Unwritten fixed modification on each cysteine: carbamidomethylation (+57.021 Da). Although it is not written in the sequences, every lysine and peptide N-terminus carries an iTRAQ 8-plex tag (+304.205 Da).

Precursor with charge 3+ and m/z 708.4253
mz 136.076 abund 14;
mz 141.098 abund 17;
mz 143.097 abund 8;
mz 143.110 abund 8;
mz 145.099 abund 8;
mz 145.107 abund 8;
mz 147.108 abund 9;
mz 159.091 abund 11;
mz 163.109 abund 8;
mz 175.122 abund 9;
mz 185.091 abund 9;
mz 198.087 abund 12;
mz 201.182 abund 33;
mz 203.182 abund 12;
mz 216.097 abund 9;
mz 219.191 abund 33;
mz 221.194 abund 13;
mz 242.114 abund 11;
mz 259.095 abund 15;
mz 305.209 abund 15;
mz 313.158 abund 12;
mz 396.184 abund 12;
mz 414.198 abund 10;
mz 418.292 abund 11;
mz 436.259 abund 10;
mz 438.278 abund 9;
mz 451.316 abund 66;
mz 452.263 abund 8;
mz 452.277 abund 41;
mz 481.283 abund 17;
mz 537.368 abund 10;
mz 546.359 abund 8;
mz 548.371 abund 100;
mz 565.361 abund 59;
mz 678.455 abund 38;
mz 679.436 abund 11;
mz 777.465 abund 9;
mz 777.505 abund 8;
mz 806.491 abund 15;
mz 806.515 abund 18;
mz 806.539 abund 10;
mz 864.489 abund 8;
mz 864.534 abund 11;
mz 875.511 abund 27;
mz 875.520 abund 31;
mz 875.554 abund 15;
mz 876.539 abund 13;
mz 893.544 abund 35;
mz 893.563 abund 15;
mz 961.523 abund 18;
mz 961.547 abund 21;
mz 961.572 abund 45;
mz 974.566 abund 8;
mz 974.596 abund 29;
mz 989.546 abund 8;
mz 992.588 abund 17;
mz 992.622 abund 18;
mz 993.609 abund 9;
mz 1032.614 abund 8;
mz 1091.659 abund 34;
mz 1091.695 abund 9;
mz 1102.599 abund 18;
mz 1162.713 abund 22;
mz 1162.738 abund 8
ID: FLLQSVVAPSGATPK
Estimated probability: 99%
Modifications: only the fixed ones; Calculated mass: 2122.2611 Da; Precursor error: -3.3 ppm; Observed mass: 2122.254 Da; Stretches of unproven order: P9-S10, G11-T13
Explained peaks: 185.091 [PS internal], 198.087 [QS-H2O internal], 216.097 [QS internal], 242.114 [PSG internal], 414.198 [PSGAT internal], 451.316 [y(1)], 452.277 [b(1)], 481.283 [y(7)^2], 537.368 [a(2)], 548.371 [y(2)], 565.361 [b(2)], 678.455 [b(3)], 777.465 [y(5)], 806.515 [b(4)], 875.520 [b(5)-H2O], 893.544 [b(5)], 961.572 [y(7)], 974.596 [b(6)-H2O], 992.622 [b(6)], 1032.614 [y(8)], 1091.659 [b(7)], 1162.713 [b(8)]

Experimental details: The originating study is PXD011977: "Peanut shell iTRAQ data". The sample comes from Arachis hypogaea. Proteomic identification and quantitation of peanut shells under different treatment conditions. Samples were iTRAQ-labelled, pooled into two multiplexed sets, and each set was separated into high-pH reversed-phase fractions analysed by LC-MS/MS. Sample details: run type: fraction series; material: shell; extract: high-pH reversed-phase peptide fraction; itraq channels: mixed treatment conditions. The proteins had been digested by trypsin. Spectra were acquired on TripleTOF 5600.